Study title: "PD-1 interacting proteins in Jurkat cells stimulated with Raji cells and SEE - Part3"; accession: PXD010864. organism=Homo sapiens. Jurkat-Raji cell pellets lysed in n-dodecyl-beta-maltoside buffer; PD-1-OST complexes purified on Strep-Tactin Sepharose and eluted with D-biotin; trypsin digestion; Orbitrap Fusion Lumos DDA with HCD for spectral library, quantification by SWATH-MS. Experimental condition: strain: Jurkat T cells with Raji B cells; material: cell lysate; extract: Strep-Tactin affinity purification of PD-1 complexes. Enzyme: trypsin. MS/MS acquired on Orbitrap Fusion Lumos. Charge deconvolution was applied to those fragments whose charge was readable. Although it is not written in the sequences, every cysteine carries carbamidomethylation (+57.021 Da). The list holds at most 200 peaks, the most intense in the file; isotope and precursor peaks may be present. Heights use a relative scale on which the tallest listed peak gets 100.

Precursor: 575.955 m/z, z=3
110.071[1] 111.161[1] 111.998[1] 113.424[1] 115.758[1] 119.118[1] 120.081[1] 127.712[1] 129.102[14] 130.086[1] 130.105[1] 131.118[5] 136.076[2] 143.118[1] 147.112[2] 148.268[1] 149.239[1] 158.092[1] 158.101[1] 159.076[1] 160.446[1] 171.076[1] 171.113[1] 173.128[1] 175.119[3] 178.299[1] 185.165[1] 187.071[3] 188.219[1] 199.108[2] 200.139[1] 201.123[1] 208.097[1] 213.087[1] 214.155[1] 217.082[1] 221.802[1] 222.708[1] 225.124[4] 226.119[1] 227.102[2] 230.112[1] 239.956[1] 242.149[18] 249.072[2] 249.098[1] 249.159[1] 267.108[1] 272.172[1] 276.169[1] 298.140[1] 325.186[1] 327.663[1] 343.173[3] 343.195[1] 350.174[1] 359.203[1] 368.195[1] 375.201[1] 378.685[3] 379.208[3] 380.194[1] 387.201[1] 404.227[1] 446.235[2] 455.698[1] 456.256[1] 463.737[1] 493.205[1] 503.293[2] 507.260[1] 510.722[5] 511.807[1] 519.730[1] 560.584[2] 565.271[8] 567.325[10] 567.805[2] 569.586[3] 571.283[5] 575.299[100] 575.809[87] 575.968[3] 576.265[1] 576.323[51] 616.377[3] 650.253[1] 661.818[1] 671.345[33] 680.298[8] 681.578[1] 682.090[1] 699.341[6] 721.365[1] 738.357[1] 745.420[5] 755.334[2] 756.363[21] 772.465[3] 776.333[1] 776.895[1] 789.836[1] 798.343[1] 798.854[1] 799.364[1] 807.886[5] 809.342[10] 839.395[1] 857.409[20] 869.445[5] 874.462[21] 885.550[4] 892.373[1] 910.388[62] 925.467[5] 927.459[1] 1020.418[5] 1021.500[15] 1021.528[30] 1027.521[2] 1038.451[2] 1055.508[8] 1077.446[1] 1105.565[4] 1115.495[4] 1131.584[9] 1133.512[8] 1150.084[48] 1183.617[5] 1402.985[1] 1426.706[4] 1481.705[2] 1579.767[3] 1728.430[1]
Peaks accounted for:
671.345	y6
756.363	b7
857.409	y8
1055.508	b10
699.341	b6
869.445	b8
571.283	b5
378.685	b7²⁺
175.119	y1
343.173	b3
446.235	y4
1027.521	y10
456.256	b4
359.203	y3
463.737	b9²⁺
350.174	b6²⁺
738.357	b7-H2O
839.395	y8-H2O
327.663	y6-NH3²⁺
158.092	y1-NH3
Hits:
* RADLN[+0.9840]QGIGEPQSPSR: 0.98
Bond coverage: 11 of 15 | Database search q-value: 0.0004 | Precursor neutral mass: 1724.843 Da